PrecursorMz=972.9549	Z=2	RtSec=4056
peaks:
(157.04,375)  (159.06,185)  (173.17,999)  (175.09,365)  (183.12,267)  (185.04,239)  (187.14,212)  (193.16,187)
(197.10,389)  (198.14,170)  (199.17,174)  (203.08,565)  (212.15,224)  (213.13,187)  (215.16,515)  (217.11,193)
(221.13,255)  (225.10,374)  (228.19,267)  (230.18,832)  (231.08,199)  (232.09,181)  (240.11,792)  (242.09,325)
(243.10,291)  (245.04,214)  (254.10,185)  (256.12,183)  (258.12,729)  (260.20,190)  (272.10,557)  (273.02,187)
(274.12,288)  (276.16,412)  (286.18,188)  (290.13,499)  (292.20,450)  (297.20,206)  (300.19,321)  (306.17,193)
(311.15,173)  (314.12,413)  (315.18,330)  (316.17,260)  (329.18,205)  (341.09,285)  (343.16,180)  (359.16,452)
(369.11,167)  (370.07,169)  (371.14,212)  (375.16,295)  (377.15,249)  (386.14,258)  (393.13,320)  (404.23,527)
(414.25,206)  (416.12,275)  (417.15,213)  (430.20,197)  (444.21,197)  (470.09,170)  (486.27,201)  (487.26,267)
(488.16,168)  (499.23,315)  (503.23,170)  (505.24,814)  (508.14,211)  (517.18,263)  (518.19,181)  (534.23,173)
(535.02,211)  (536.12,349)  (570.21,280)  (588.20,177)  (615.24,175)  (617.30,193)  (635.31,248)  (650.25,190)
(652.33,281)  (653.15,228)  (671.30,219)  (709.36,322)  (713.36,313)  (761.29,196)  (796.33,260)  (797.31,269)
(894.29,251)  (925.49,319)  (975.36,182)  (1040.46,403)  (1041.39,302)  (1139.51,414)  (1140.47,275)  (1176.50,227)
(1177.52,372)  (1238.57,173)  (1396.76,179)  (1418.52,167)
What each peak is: b2 173.17, b3-H2O 242.09, b3 260.20, y2 276.16, b4 375.16, y3 404.23, b5-H2O 444.21, y4-H2O 487.26, y4 505.24, b7-H2O 588.20, y5-NH3 635.31, y5 652.33, y6 709.36, y7 796.33, y8 925.49, y9 1040.46, y9 M+1 1041.39, y10 1139.51, y10 M+1 1140.47, y11 1238.57, y13 1396.76
First choice: TASDSSGTVVDESGFTKEK
Confidence: 99%
Modified residues: none; Formula: C80H129N21O35; Precursor mass error: -0.4 ppm; Explained intensity: 25%; Bonds covered: 14 of 18; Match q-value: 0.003; Residues the ladder does not order: T1-A2, G7-T8, E18-K19

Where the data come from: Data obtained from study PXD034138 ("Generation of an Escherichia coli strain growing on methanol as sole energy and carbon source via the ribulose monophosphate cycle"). Taxonomy: Escherichia coli. Sample conditions: material: cells. Digestion enzyme: trypsin. The measurements were made on Orbitrap Fusion Lumos. MS2 resolution: low (0.5 m/z tolerance).